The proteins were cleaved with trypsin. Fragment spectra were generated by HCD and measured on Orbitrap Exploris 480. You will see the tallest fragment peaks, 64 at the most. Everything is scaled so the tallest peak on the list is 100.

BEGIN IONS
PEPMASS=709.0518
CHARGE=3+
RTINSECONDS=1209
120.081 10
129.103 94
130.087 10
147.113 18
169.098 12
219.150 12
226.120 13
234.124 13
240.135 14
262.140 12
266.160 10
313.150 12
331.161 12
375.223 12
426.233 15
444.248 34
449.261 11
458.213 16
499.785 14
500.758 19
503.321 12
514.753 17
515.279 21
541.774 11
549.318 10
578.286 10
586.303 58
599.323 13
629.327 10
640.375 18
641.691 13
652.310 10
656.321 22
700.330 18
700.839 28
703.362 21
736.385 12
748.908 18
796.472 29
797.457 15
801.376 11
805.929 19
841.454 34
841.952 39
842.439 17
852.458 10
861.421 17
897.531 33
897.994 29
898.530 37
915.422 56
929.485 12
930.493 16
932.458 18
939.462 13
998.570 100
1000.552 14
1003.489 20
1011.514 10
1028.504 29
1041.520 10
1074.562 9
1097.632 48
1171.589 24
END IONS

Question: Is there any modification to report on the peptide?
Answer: Negative.

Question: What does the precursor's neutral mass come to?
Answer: 2124.134 Da; that is (m/z − 1.00728) times 3.

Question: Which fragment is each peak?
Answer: 147.113 is y1 +K; 262.140 is y2 +D; 375.223 is y3 +L; 503.321 is y4 +K; 640.375 is y5 +H; 796.472 is y7 +GV; 897.531 is y8 +T; 449.261 is y8^2; 998.570 is y9 +T; 499.785 is y9^2; 1097.632 is y10 +V; 549.318 is y10^2; 748.908 is y14^2; 805.929 is y15^2 +N; 841.454 is y16^2 +A; 897.994 is y17^2 +L; 641.691 is y18^3 +K; 331.161 is b3 +SDK; 444.248 is b4 +L; 515.279 is b5 +A; 629.327 is b6 +N; 801.376 is b8 +GD; 915.422 is b9 +N; 458.213 is b9^2; 1028.504 is b10 +I; 514.753 is b10^2; 129.103 is y1-H2O; 130.087 is y1-NH3; 313.150 is b3-H2O; 426.233 is b4-H2O; 656.321 is b13-H2O^2; 703.362 is prec-NH3^3; 266.160 is int(HK); 841.952 is y16^2 13C; 898.530 is y8 13C

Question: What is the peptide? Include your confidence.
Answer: SDKLANGDNIVTTGVHKLDK [near certain]